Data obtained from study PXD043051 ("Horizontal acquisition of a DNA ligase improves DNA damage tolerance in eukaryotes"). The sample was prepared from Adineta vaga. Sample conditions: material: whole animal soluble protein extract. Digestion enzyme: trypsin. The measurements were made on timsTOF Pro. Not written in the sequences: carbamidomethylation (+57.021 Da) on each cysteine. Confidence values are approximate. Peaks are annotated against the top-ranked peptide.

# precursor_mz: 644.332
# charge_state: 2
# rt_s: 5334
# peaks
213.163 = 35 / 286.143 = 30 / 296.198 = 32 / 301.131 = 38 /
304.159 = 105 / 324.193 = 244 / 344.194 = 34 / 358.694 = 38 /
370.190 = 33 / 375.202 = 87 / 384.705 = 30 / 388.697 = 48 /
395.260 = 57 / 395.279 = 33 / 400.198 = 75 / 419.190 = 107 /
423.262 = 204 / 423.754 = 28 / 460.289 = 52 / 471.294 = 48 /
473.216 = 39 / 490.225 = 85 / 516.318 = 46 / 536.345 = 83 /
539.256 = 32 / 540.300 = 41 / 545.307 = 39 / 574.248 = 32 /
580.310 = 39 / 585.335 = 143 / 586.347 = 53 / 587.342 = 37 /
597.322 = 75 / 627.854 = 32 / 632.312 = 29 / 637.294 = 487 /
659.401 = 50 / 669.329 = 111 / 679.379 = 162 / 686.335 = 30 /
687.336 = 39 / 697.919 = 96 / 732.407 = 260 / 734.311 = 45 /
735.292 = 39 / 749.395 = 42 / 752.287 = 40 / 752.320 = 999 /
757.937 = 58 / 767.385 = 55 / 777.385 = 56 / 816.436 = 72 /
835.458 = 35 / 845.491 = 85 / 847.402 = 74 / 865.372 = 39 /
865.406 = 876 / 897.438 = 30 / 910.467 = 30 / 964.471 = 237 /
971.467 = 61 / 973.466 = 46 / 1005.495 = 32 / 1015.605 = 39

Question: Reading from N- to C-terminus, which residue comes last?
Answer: Arginine (R)

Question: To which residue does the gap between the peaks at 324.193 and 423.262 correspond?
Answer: The gap comes to 99.069. The residue that fits is valine (V), residue mass 99.068.

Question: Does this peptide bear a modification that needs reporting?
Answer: Yes. What should be reported: cyclisation to pyroglutamate on the N-terminus.

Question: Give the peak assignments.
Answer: a3 (296.198); y2 (304.159); b3 (324.193); y3 (419.190); b4 (423.262); y4 (490.225); b5 (536.345); y10-NH3^2 (580.310); y5 (637.294); y6-H2O (734.311); y6-NH3 (735.292); y6 (752.320); y7-H2O (847.402); y7 (865.406); y8 (964.471)

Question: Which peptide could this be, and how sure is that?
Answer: (pyro)-QVIVLDFADER
Reliability: almost certain, 99%

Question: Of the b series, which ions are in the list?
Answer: b3, b4 and b5.

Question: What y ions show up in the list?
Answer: y2, y3, y4, y5, y6, y7 and y8.

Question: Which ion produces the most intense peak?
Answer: m/z 752.320 is labelled y6, which refers to the last 6 residues (DFADER), charge 1+.

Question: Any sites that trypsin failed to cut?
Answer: It has none.